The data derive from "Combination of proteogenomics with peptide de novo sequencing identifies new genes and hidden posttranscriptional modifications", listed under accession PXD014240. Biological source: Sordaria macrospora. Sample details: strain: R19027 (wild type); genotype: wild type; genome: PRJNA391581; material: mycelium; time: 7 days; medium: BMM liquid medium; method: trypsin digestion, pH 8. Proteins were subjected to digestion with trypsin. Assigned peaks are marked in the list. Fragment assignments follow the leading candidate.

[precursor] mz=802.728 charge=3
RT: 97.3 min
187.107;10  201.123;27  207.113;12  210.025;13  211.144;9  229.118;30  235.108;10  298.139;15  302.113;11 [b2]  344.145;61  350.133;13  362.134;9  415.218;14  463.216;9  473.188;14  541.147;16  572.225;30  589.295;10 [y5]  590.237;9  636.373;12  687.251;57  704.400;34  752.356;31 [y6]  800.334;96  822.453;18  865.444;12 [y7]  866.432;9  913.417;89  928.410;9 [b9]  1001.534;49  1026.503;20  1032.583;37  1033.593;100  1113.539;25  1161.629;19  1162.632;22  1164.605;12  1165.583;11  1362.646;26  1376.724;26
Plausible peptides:
- DWAAENGLAPLAANFIYAQNEK	60%
- none of these	40%
Likely also present: VEDVEPIWASLFAK [z=2] - 229.118 = b2; 344.145 = b3; 636.373 = y6; 822.453 = y7; 1032.583 = y9; 1161.629 = y10